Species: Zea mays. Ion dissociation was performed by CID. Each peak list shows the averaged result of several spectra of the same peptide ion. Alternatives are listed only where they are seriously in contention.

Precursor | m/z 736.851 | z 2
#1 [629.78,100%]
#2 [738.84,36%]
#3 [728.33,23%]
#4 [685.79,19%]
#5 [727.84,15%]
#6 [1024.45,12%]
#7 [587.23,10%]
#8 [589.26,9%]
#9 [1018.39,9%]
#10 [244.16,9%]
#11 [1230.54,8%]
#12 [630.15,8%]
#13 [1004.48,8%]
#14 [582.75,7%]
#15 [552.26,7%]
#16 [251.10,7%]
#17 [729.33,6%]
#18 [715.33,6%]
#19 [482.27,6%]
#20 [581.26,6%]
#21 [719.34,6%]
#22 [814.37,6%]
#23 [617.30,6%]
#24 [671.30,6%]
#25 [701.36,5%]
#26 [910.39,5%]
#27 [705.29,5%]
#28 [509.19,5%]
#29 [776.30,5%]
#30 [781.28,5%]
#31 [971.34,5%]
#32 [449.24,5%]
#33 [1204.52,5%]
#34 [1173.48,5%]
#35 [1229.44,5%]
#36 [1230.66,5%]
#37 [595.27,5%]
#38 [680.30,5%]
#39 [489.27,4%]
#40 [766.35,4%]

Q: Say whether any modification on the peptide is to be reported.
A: Yes, the peptide bears carbamidomethylation on C6.

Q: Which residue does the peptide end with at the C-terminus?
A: Lysine [K].

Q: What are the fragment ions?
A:
y2 +PK 244.16
y7 910.39
y8 +N 1024.45
y9(2+) +H 581.26
y10(2+) +P 629.78
y11(2+) +T 680.30
b4 449.24
y4-H2O 482.27
y11-H2O(2+) 671.30
b6-H2O 705.29
parent-H2O(2+) 727.84
parent-NH3(2+) 728.33
internal YS 251.10
internal PHNC(cam) 509.19

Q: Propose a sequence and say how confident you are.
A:
* LTPHNC(cam)YSQQPK (very strong, 99%)

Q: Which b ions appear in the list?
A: b4.

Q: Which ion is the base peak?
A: m/z 629.78 is identified as y10(2+), representing the last 10 residues (PHNCYSQQPK), charge 2+.

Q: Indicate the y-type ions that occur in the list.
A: y2, y7, y8, y9, y10 and y11.